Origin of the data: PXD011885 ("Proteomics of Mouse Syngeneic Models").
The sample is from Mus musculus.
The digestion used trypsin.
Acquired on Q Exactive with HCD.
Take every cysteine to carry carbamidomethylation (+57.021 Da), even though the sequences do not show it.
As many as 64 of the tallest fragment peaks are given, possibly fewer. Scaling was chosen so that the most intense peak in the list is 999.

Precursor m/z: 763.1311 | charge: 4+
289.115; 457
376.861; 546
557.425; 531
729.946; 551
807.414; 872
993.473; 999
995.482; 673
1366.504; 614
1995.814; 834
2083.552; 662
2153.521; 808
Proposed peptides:
1) SSNLLAVETASLEEQLQGWGEVMLMADK 0.60
Neutral mass: 3048.495 Da
Identified fragments: 807.41 = y7, 993.47 = y9, 289.12 = b3